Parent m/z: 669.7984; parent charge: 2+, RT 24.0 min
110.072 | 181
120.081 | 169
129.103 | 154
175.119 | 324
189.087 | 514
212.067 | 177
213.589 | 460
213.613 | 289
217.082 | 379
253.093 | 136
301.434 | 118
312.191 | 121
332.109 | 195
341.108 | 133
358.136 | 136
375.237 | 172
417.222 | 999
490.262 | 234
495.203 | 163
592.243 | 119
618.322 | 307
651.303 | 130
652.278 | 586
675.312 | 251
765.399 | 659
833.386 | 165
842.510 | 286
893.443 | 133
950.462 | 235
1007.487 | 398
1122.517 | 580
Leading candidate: SEDGGQFQDSIR
Reliability: 0.99
Mass error: -1.9 ppm
Share of listed intensity explained: 50%
Backbone bonds with an ion: 9 of 11
Source protein: Dedicator of cytokinesis 5 (dock5, A8E1V7)
Protein positions: 780-791
Labelled peaks: y6 = 765.399 | y10 = 1122.517 | a2 = 189.087 | y9 = 1007.487 | b2 = 217.082 | y1 = 175.119 | y5 = 618.322 | y8 = 950.462 | y4 = 490.262 | b3 = 332.109 | y3 = 375.237 | F immonium = 120.081 | int(DGGQ) = 358.136 | y7 = 893.443

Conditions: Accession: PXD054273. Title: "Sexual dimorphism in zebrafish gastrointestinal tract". The sample was sourced from Danio rerio. Sample details: material: gastrointestinal tract. Peptides were produced with trypsin as the protease. MS instrument: Q Exactive HF | fragmentation: HCD.